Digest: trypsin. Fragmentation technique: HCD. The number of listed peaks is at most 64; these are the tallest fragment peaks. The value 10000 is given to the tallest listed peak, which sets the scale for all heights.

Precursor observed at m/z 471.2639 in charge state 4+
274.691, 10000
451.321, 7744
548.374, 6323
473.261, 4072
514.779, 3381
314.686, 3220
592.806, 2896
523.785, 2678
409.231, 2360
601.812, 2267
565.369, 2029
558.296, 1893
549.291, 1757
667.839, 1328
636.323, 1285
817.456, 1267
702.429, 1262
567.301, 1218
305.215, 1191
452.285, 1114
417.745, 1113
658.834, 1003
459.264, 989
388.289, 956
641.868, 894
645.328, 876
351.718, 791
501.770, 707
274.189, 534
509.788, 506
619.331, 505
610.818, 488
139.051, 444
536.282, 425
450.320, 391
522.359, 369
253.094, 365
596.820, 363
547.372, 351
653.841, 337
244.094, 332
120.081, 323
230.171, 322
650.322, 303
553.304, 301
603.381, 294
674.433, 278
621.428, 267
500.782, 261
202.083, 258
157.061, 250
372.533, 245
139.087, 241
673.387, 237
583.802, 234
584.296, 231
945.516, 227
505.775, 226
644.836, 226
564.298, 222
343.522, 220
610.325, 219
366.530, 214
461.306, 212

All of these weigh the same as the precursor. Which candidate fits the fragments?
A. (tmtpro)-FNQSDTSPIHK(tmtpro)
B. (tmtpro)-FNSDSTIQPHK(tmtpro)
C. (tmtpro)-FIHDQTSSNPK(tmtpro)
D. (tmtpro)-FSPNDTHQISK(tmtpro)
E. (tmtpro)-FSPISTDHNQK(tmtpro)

Option C.

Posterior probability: 99%
Peak annotations: 120.081 = imm. F, 202.083 = internal SN, 244.094 = internal DQ, 253.094 = internal HD, 274.691 = y2²⁺, 305.215 = intact tag, 351.718 = b3²⁺, 409.231 = b4²⁺, 451.321 = y1, 452.285 = b1, 473.261 = b5²⁺, 514.779 = b6-H2O²⁺, 523.785 = b6²⁺, 548.374 = y2, 558.296 = b7-H2O²⁺, 565.369 = b2, 567.301 = b7²⁺, 601.812 = b8-H2O²⁺, 610.818 = b8²⁺, 658.834 = b9-H2O²⁺, 667.839 = b9²⁺, 674.433 = a3, 702.429 = b3, 817.456 = b4, 945.516 = b5